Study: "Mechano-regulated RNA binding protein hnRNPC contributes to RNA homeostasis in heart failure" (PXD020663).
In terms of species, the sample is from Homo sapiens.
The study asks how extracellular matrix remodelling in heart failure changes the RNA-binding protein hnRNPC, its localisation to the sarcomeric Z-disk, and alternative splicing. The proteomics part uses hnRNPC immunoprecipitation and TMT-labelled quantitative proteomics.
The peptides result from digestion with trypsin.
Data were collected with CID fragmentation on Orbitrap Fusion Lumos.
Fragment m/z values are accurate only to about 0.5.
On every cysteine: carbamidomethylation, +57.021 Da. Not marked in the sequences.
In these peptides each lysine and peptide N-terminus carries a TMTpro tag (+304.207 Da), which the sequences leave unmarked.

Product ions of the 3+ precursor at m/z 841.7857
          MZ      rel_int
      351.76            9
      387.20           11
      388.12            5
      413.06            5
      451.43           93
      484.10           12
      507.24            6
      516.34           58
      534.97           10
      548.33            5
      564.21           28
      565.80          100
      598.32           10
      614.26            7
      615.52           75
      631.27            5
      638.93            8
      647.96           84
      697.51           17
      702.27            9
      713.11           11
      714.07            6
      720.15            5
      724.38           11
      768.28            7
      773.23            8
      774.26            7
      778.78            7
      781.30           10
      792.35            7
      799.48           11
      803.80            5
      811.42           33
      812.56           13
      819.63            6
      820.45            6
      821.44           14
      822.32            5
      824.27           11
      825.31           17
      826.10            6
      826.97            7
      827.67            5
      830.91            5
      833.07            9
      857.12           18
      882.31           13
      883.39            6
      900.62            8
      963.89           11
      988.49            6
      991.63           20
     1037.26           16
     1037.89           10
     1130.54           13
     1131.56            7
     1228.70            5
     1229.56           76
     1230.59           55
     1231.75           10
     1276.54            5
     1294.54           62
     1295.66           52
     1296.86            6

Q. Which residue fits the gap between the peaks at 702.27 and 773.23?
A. For a gap of 70.96, the match is alanine (A), with residue mass 71.04.

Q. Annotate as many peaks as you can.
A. 451.43 y1+, 564.21 y2+, 724.38 y3+, 811.42 y4+, 882.31 y5+, 534.97 y6++, 1294.54 y8+, 647.96 y8++, 697.51 y9++, 631.27 b4+, 702.27 b5+, 351.76 b5++, 773.23 b6+, 387.20 b6++, 516.34 b8++, 1130.54 b9+, 565.80 b9++, 1229.56 b10+, 615.52 b10++, 821.44 b13++, 857.12 b14++, 900.62 b15++, 1037.26 b17++, 1276.54 y8-H2O+, 812.56 y4+ isotope, 883.39 y5+ isotope, 1131.56 b9+ isotope, 1230.59 b10+ isotope, 1295.66 y8+ isotope

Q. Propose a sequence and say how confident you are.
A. ASPAAAEEVVPEWASCLK (99%)

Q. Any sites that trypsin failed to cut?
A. None present.

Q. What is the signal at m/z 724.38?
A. m/z 724.38 is assigned as y3+, that is, the last 3 residues (CLK), charge 1+.